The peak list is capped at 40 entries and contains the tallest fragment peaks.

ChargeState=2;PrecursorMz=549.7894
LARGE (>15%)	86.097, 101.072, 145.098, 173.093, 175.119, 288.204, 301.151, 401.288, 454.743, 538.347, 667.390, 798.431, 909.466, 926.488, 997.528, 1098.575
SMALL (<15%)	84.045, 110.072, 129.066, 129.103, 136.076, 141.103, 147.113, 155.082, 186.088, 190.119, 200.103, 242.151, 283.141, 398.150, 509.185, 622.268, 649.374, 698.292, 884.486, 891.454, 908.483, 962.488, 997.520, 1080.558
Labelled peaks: 175.119 is y1 | 288.204 is y2 | 401.288 is y3 | 538.347 is y4 | 667.390 is y5 | 798.431 is y6 | 926.488 is y7 | 997.528 is y8 | 173.093 is b2 | 301.151 is b3 | 698.292 is b6 | 649.374 is y5-H2O | 908.483 is y7-H2O | 909.466 is y7-NH3 | 454.743 is y7-H2O++ | 155.082 is b2-H2O | 283.141 is b3-H2O | 145.098 is a2 | 1098.575 is parent | 200.103 is AQ internal | 398.150 is MEH internal | 84.045 is immonium E-H2O | 86.097 is immonium L/I | 101.072 is immonium Q | 110.072 is immonium H
Suggested sequence: TAQMEHILR
Probability: 0.99
Could also be: none found
PTMs: none
Precursor mass error: -0.8 ppm
Share of listed intensity explained: 90%
Bonds covered: 8 of 8
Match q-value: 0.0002
Source protein: Biotin carboxylase (SMACR_09567, A0A8S8ZG96)
Position in protein: 1035-1043
Organism: Sordaria macrospora
Observed mass: 1097.564 Da
Order not shown by the fragments: none

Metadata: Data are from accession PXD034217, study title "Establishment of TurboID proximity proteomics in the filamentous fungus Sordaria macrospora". Origin (species): Sordaria macrospora. Cleaved with trypsin. What were the spectra measured on? Q Exactive HF. Note that fragments of known charge are reported as if singly charged.